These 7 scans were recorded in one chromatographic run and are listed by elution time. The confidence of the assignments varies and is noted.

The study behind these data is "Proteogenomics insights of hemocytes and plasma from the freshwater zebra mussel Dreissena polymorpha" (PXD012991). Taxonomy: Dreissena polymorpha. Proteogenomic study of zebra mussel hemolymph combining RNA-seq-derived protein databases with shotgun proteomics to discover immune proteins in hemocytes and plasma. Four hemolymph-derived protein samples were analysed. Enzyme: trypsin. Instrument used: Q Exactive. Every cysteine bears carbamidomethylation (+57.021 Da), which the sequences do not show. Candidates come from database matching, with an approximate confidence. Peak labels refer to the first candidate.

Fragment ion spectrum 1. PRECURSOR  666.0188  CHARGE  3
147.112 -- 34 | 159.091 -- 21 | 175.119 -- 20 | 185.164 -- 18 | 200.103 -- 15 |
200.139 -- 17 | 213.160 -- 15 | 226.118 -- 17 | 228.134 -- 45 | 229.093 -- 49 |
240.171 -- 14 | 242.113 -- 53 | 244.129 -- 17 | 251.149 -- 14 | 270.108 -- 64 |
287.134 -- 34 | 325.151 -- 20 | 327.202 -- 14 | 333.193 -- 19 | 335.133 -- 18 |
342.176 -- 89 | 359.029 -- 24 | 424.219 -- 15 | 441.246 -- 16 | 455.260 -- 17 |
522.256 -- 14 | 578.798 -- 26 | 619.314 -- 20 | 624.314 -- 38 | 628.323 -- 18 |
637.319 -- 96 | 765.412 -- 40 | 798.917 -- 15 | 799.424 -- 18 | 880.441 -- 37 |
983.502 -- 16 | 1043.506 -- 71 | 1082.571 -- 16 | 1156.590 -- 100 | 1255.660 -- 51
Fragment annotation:
147.112	y1 +K
637.319	y5
765.412	y6 +K
880.441	y7 +D
1043.506	y8 +Y
522.256	y8(2+)
1156.590	y9 +L
578.798	y9(2+)
1255.660	y10 +V
798.917	y13(2+) +NNL
287.134	b2 +DK[Carbamyl]
619.314	y5-H2O
270.108	b2-NH3
185.164	int(LV-CO)
200.139	int(LN-CO)
213.160	int(LV)
228.134	int(LN)
229.093	int(NN)
244.129	int(DK)
327.202	int(NLV)
342.176	int(LNN)
441.246	int(NNLV)
455.260	int(LNNL)
799.424	y13(2+) 13C
Interpretation: DK[Carbamyl]LNNLVLYDKPTYEK
Estimated probability: 0.90
Competing matches: none found
Calculated monoisotopic mass: 1995.0313 Da
Share of listed intensity explained: 73%
Source protein: 40S ribosomal protein S25 (DPMN_079627, A0A9D3YTG2)

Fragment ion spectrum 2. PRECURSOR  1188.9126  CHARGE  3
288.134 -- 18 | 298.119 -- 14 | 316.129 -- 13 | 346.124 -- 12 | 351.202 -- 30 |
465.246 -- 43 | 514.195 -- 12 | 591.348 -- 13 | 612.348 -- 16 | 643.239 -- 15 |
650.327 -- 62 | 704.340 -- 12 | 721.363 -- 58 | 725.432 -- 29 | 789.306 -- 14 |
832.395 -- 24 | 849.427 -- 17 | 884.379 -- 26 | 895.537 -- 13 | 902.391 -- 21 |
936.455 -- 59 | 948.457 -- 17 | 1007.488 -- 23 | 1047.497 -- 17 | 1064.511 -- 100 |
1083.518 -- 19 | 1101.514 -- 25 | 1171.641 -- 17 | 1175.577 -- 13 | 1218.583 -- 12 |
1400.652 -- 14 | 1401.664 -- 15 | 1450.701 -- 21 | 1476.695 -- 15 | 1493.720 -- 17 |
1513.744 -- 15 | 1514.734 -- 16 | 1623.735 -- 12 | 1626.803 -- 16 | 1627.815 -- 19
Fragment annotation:
351.202	y3 +FGK
465.246	y4 +N
650.327	y6 +GQ
721.363	y7 +A
849.427	y8 +Q
936.455	y9 +S
1007.488	y10 +A
1064.511	y11 +G
1493.720	y15
316.129	b2 +EW
789.306	b6
902.391	b7 +L
1101.514	b9 +KA
1400.652	b12 +GQN
1513.744	b13 +I
1626.803	b14 +I
704.340	y7-NH3
832.395	y8-NH3
1047.497	y11-NH3
1218.583	y12-NH3
1476.695	y15-NH3
1623.735	y16-NH3
298.119	b2-H2O
514.195	b4-H2O
643.239	b5-H2O
884.379	b7-H2O
1083.518	b9-H2O
288.134	a2
346.124	int(TDE)
1401.664	b12 13C
1627.815	b14 13C
Interpretation: EWTDEQLKAGQNIIGLQM[Oxidation]GSNK[Carbamyl]GASQAGQNFGK
Estimated probability: 0.90
Competing matches: none found
Calculated monoisotopic mass: 3563.7063 Da
Share of listed intensity explained: 83%
Source protein: Transgelin (DPMN_050046, A0A9D4CG07)

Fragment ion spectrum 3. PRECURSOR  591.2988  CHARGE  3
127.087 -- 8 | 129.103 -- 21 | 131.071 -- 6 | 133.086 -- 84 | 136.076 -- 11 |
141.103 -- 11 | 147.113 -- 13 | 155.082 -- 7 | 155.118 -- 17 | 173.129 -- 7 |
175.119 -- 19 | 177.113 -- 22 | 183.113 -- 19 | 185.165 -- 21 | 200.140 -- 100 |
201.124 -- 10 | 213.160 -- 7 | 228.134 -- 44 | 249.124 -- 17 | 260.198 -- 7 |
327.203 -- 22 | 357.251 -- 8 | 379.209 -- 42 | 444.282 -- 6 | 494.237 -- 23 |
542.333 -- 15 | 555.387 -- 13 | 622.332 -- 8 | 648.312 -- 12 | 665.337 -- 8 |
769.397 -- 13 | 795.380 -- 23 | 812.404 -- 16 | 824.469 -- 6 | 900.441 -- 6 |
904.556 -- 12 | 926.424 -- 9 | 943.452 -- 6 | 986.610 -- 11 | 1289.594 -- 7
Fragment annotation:
175.119	y1 +R
379.209	y3 +FG
494.237	y4 +D
665.337	y5 +K[Carbamyl]
812.404	y6 +F
943.452	y7 +M
228.134	b2 +NI
327.203	b3 +V
648.312	y5-NH3
795.380	y6-NH3
926.424	y7-NH3
200.140	a2
173.129	int(LS-CO)
183.113	int(LS-H2O)
185.165	int(IV-CO)
201.124	int(LS)
213.160	int(IV)
Interpretation: NIVLSGGSTMFK[Carbamyl]DFGR
Estimated probability: 0.90
Competing matches: none found
Calculated monoisotopic mass: 1770.8723 Da
Share of listed intensity explained: 54%
Source protein: Actin-related protein 3 (DPMN_061012, A0A9D4C722)

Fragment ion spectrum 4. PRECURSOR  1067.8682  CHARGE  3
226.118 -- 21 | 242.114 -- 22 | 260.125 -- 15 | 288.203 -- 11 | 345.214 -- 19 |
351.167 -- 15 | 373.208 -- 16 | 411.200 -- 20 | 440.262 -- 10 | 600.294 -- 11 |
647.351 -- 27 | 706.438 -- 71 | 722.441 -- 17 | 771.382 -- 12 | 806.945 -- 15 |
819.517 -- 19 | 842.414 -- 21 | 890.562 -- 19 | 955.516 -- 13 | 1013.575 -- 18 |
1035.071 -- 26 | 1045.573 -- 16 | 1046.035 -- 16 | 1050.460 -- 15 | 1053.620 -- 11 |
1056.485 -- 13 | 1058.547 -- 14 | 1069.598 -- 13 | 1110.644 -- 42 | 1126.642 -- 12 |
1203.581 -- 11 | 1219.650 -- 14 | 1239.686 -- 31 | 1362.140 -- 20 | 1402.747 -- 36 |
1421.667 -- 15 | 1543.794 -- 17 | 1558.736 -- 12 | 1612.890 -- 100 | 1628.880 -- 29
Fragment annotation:
1069.598	y9
260.125	b3 +TTG
373.208	b4 +I
1050.460	b11
242.114	b3-H2O
345.214	a4
Interpretation: TTGIVFDSGDGVSHVVPIYEGYALPHAIER as its M+2 isotope
Estimated probability: 0.40
Competing matches: none found

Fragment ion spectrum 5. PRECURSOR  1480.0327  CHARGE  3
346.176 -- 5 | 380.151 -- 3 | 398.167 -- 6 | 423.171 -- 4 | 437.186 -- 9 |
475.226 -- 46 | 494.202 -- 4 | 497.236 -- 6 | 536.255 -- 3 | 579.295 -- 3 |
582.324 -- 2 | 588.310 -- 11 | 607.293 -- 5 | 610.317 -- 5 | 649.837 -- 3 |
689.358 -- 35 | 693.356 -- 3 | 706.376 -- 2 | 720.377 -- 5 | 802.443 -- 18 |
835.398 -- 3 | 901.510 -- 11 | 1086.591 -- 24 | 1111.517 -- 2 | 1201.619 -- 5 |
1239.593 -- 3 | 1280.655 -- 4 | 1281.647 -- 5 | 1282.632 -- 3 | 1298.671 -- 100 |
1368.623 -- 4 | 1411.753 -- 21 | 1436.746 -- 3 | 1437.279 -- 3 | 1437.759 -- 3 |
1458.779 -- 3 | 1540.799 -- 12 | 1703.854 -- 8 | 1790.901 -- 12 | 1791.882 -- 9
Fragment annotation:
475.226	y4
588.310	y5 +I
689.358	y6 +T
802.443	y7 +I
901.510	y8 +V
1086.591	y10 +GQ
1201.619	y11 +D
1298.671	y12 +P
649.837	y12(2+)
1411.753	y13 +L
706.376	y13(2+)
1540.799	y14 +E
1703.854	y15 +Y
1790.901	y16 +S
437.186	b3 +LCY
536.255	b4 +V
607.293	b5 +A
720.377	b6 +L
835.398	b7 +D
1111.517	b9 +FE
1368.623	b11 +QE
1280.655	y12-H2O
1281.647	y12-NH3
579.295	a5
398.167	int(PDGQ)
423.171	int(CYV)
497.236	int(PDGQV)
610.317	int(PDGQVI)
Interpretation: LCYVALDFEQEM[Oxidation]QIASTSSSLEKSYELPDGQVITIGNER as its M+1 isotope
Estimated probability: 0.45
Competing matches: LCYVALDFEQEM[Oxidation]Q[Deamidated]IASTSSSLEKSYELPDGQVITIGNER (0.35); LCYVALDFEQ[Deamidated]EM[Oxidation]QIASTSSSLEKSYELPDGQVITIGNER (0.05)
Either deamidation, or the instrument picked a heavier isotope.
Source protein: Actin (DPMN_090958, A0A9D4QYS5)

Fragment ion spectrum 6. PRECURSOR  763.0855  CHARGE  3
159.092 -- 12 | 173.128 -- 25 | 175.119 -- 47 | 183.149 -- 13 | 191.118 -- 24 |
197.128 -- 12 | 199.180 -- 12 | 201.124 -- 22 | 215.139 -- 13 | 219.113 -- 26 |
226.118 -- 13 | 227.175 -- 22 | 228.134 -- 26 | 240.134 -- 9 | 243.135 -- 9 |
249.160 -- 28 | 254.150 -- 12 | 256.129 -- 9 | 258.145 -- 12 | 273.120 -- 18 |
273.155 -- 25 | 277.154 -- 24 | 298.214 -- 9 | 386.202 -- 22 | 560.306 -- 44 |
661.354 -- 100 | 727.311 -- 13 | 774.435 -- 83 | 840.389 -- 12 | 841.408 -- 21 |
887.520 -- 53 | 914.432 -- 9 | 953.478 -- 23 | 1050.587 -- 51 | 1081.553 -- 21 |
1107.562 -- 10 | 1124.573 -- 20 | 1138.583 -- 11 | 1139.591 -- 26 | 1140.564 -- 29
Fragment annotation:
560.306	y5
661.354	y6 +T
774.435	y7 +I
887.520	y8 +L
1050.587	y9 +Y
273.155	b2 +TK[Carbamyl]
1124.573	b9
258.145	y2-H2O
256.129	b2-NH3
173.128	int(LS-CO)
197.128	int(IT-H2O)
199.180	int(LI-CO)
201.124	int(LS)
215.139	int(IT)
227.175	int(LI)
228.134	int(NL)
243.135	int(LE)
249.160	int(LY-CO)
273.120	int(TGN)
277.154	int(LY)
386.202	int(ITGN)
Interpretation: TK[Carbamyl]NFDKLSFLYLITGNLEK
Estimated probability: 0.40
Competing matches: none found

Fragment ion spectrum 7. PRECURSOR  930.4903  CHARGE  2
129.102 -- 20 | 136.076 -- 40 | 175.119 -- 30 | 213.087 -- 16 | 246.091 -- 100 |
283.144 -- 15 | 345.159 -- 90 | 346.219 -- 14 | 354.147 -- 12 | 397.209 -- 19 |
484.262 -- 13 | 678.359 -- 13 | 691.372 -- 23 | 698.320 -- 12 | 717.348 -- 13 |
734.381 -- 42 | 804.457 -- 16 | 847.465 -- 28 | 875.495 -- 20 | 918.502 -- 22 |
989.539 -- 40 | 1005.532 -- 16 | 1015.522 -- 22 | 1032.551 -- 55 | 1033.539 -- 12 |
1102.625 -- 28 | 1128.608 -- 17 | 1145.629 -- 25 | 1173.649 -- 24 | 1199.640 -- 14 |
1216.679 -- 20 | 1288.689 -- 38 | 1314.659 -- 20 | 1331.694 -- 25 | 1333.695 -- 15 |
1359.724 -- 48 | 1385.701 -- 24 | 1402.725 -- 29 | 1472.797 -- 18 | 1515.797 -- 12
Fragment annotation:
175.119	y1 +R
346.219	y2 +K[Carbamyl]
734.381	y6
847.465	y7 +I
918.502	y8 +A
1032.551	y9 +N
1145.629	y10 +L
1216.679	y11 +A
1331.694	y12 +D
1402.725	y13 +A
1515.797	y14 +L
246.091	b2 +MN
345.159	b3 +V
1314.659	b13
1385.701	b14 +A
717.348	y6-NH3
1015.522	y9-NH3
1128.608	y10-NH3
1199.640	y11-NH3
698.320	b7-NH3
Interpretation: MNVLADALNAISTAEK[Carbamyl]R
Estimated probability: 0.85
Competing matches: none found
Calculated monoisotopic mass: 1858.9571 Da
Share of listed intensity explained: 58%
Source protein: 40S ribosomal protein S15a (DPMN_024297, A0A9D4LNM8)